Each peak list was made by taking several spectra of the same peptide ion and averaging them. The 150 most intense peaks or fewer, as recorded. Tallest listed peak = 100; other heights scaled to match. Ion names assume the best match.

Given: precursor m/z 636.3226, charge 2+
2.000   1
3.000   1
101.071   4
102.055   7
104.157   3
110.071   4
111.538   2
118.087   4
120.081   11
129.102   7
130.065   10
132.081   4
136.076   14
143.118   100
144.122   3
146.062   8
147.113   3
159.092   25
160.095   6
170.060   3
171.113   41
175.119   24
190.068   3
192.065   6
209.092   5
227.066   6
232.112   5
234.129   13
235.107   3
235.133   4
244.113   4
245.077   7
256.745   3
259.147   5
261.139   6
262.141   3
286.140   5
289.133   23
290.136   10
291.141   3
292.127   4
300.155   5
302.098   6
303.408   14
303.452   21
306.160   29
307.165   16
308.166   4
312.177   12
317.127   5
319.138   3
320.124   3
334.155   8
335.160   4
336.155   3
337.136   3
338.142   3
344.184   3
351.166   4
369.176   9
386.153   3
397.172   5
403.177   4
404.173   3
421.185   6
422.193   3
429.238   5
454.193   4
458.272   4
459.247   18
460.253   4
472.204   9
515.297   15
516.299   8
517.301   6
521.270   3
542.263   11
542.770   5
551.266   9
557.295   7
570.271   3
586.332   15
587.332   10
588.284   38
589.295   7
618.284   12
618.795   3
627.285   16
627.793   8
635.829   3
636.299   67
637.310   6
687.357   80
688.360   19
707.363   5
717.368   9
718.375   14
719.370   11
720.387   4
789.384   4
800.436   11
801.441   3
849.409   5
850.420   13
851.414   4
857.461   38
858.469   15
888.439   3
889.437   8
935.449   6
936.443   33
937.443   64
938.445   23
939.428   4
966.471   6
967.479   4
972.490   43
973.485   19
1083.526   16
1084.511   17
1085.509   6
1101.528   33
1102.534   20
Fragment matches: 175.12 y1 +R, 312.18 y2 +H, 459.25 y3 +F, 588.28 y4 +E, 687.36 y5 +V, 344.18 y5^2, 800.44 y6 +I, 857.46 y7 +G, 429.24 y7^2, 972.49 y8 +D, 1101.53 y9 +E, 551.27 y9^2, 171.11 b2 +GI, 300.16 b3 +E, 472.20 b5 +DG, 570.27 y4-18, 1083.53 y9-18, 1084.51 y9-17, 542.26 y9-18^2, 397.17 b4-18, 454.19 b5-18, 143.12 a2, 227.07 int ED-18, 245.08 int ED, 286.14 int DGI, 302.10 int EDG, 102.06 imm(E), 110.07 imm(H), 120.08 imm(F), 144.12 a2 13C, 460.25 y3 13C, 542.77 y9-18^2 13C, 589.30 y4 13C, 688.36 y5 13C, 801.44 y6 13C, 858.47 y7 13C, 973.49 y8 13C, 1085.51 y9-17 13C, 1102.53 y9 13C
Call: GIEDGIVEFHR, 99%
Share of listed intensity explained: 47% | Backbone bonds with an ion: 9 of 10 | From protein: Metal-binding protein ZinT (zinT, P76344) | Residues: 109-119 | Taxon: Escherichia coli | Stretches of unproven order: G1-I2

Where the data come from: Sample source (organism): Escherichia coli. Spectra were acquired by HCD fragmentation.